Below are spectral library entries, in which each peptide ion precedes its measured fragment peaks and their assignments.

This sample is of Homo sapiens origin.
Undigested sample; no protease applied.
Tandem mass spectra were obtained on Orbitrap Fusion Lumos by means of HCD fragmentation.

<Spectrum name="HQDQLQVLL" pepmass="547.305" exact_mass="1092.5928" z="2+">
<Mz>129.102 132.102 136.076 185.165 213.160 239.114 242.150 242.186 245.186 255.109 260.197 266.125 301.198 311.651 320.164 352.198 373.281 375.680 409.149 425.213 465.282 509.210 578.366 592.295 593.293 622.295 639.321 683.489 693.396 720.356 733.326 750.353 807.438 821.427 832.395 849.422 866.400 880.495 962.508 993.498</Mz>
<i>14 8 8 8 8 8 4 5 29 5 8 6 9 22 8 15 6 29 6 9 12 31 6 5 5 36 5 5 6 5 4 100 9 13 9 97 5 4 10 13</i>
<ann>"" "y1" "" "int. VL-CO" "int. VL" "" "int. QL" "" "y2" "b4^2" "" "b2" "" "b5^2" "" "" "" "b6^2" "" "b7^2" "" "b4" "" "" "" "b5" "" "" "" "" "b6-NH3" "b6" "" "a7" "b7-NH3" "b7" "" "" "b8" ""</ann>
</Spectrum>
Confidence in the match: 99%

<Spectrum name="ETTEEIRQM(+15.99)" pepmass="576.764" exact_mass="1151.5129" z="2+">
<Mz>127.087 129.102 140.071 166.053 185.092 195.077 203.103 213.087 231.098 259.092 268.129 276.101 296.124 314.135 342.130 355.070 360.141 386.216 407.157 425.168 433.186 443.178 450.213 452.713 499.298 536.199 563.297 572.219 628.343 674.330 675.314 692.341 757.388 803.373 821.382 841.408 858.434 859.426 922.430 969.465</Mz>
<i>15 8 12 11 22 14 36 32 38 8 11 9 18 15 9 19 12 14 13 15 12 12 73 8 14 8 74 8 14 9 10 100 19 12 58 12 23 13 68 7</i>
<ann>"" "" "" "y1" "" "" "a2" "b2-H2O" "b2" "int. EE" "" "y2-H2O" "" "b3-H2O" "int. TEE-H2O" "" "int. TEE" "y3-CH4SO" "" "" "y3-NH3" "b4-H2O" "y3" "y7-H2O^2" "y4-CH4SO" "" "y4" "b5-H2O" "y5-CH4SO" "y5-H2O" "y5-NH3" "y5" "y6-CH4SO" "y6-H2O" "y6" "b7-H2O" "y7-CH4SO" "" "y7" "b8-H2O"</ann>
</Spectrum>
Confidence in the match: 99%

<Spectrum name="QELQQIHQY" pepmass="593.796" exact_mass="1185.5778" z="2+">
<Mz>110.071 129.102 136.076 213.087 230.113 240.098 241.082 242.150 251.150 258.108 266.125 292.129 293.114 310.140 353.182 354.166 355.070 371.192 379.209 430.224 438.738 447.199 494.254 507.269 560.283 576.280 584.791 609.299 670.331 671.317 688.342 722.383 748.412 782.349 798.384 799.375 816.399 859.443 929.484 1058.519</Mz>
<i>19 34 15 17 29 29 21 29 19 35 30 36 28 28 19 27 14 28 23 22 20 100 40 16 32 28 95 33 23 24 47 44 15 19 23 59 32 32 60 15</i>
<ann>"imm H" "" "imm Y" "" "a2" "b2-H2O" "b2-NH3" "int. LQ" "int. IH" "b2" "int. HQ" "y2-H2O" "y2-NH3" "y2" "b3-H2O" "b3-NH3" "" "b3" "int. QIH" "b7-H2O^2" "" "y3" "b8-H2O^2" "int. QQIH" "y4" "" "precursor-H2O^2" "b5-H2O" "" "y5-NH3" "y5" "b6-H2O" "" "" "" "y6-NH3" "y6" "b7-H2O" "y7" "y8"</ann>
</Spectrum>
Confidence in the match: 99%